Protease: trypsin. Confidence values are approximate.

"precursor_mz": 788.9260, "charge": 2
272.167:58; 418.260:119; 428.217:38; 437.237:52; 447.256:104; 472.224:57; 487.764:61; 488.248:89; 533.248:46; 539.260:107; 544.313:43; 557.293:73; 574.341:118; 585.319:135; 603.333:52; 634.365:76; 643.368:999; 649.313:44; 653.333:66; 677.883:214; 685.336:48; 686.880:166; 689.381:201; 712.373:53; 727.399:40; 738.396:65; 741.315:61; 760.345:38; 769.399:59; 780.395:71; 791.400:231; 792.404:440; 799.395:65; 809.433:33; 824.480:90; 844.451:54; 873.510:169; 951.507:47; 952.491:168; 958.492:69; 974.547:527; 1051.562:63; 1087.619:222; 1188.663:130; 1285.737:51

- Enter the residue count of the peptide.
  15 amino acid residues.

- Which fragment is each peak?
  418.260 y4+; 472.224 b5-H2O+; 544.313 y10++; 574.341 y6+; 634.365 y12-H2O++; 643.368 y12++; 677.883 y13-H2O++; 686.880 y13++; 689.381 y7+; 873.510 y8+; 974.547 y9+; 1087.619 y10+; 1188.663 y11+; 1285.737 y12+

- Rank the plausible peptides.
  FGSPTITK(prop)DGVTVAK (90%)

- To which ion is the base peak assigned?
  The peak at m/z 643.368 is y12++: the last 12 residues (PTITKDGVTVAK), charge 2+.

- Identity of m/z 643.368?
  m/z 643.368 corresponds to y12++, i.e. the last 12 residues (PTITKDGVTVAK), charge 2+.

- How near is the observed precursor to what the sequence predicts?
  Expected m/z 788.9327; deviation -8.5 ppm.

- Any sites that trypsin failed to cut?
  Zero missed sites.